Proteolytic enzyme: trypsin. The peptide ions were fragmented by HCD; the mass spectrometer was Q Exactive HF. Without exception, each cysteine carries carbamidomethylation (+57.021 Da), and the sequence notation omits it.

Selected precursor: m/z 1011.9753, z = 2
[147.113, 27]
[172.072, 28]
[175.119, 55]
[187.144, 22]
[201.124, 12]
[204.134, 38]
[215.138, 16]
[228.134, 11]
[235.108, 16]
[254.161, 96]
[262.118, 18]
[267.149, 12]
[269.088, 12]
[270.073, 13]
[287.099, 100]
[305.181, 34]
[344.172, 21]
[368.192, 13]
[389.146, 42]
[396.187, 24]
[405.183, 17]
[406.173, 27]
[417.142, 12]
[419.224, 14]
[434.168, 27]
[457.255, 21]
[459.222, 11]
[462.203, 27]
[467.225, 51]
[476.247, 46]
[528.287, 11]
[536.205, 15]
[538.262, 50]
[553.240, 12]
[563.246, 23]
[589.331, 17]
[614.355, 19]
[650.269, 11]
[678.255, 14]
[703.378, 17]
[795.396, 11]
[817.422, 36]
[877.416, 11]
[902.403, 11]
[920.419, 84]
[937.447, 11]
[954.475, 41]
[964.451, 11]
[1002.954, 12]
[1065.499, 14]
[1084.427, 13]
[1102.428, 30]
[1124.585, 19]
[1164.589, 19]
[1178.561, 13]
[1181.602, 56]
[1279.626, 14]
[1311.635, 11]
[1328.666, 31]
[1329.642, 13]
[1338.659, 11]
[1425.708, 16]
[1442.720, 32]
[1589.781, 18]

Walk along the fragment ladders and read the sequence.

Since the precursor at m/z 1011.9753 has charge 2+, its neutral mass is 2021.936 Da.

y ladder, read from the C-terminal end, beginning with water plus a proton (19.018):
y1 147.113: +128.095 = K
y2 204.134: +57.021 = G
y3 305.181: +101.047 = T
y4 419.224: +114.043 = N
y5 476.247: +57.023 = G
y6 589.331: +113.084 = L/I
y7 703.378: +114.047 = N
y8 817.422: +114.044 = N
y9 954.475: +137.053 = H
y11 1124.585: +170.110 = a gap, perhaps A + V, or G + L/I
y12 1181.602: +57.017 = G
y13 1328.666: +147.064 = F
y14 1442.720: +114.054 = N
y15 1589.781: +147.061 = F
Last y ion to MH+: 433.16 = a stretch that the mass alone does not identify

The b-ion series, read from the N-terminus, with a start of 1.007 (one proton):
b2 172.072: +171.065 = a gap, perhaps G + N
b3 287.099: +115.027 = D
b4 434.168: +147.069 = F

Putting the steps together: (171.065 Da)DFFNFG(170.110 Da)HNNLGNTGK. This is not a full sequence. Any L could be I.

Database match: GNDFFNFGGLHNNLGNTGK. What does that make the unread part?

171.065 = GN (calculated 171.064)
170.110 = GL (calculated 170.106)
Its calculated mass is 2021.934 Da, and the precursor gives 2021.936.

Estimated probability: 0.99
Identified fragments:
147.113 y1
172.072 b2
204.134 y2
228.134 int(NL)
262.118 int(FN)
269.088 b3-H2O
270.073 b3-NH3
287.099 b3
305.181 y3
406.173 a4
417.142 b4-NH3
419.224 y4
434.168 b4
459.222 y5-NH3
476.247 y5
589.331 y6
678.255 b6-NH3
703.378 y7
795.396 y15^2+
817.422 y8
937.447 y9-NH3
954.475 y9
1124.585 y11
1181.602 y12
1311.635 y13-NH3
1328.666 y13
1442.720 y14
1589.781 y15